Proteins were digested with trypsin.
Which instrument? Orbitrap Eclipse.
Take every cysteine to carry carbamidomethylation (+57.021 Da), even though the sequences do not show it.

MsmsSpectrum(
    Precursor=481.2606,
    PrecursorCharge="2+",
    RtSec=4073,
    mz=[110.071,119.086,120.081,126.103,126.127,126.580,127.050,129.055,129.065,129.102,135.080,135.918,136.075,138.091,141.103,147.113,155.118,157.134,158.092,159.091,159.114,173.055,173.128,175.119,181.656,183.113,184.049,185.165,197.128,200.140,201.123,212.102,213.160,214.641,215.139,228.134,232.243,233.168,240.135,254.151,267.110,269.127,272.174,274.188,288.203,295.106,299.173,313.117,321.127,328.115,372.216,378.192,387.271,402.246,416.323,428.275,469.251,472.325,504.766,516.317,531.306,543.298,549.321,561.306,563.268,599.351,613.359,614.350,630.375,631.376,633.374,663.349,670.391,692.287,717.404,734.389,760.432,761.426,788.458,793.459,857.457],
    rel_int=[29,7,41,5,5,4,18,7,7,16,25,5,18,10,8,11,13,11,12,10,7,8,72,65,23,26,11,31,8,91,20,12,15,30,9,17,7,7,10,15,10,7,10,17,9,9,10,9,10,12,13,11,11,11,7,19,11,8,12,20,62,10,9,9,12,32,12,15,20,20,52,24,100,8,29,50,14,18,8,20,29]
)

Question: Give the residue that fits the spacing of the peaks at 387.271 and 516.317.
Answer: Gap of 129.046 observed, consistent with residue mass 129.043 for glutamate (E).

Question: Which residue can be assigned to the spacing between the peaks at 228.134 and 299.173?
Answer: Measured gap 71.039 versus residue mass 71.037: a match to alanine (A).

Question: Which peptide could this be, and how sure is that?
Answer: NLAM[Oxidation]ELVR
Confidence: 99%

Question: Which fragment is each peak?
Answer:
158.092,y1-NH3
175.119,y1
200.140,a2
228.134,b2
274.188,y2
299.173,b3
387.271,y3
516.317,y4
599.351,y5-CH4SO
663.349,y5
670.391,y6-CH4SO
734.389,y6

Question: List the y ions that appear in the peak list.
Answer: y1, y2, y3, y4, y5 and y6.

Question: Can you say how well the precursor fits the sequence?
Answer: Expected m/z 481.2604; deviation +0.4 ppm.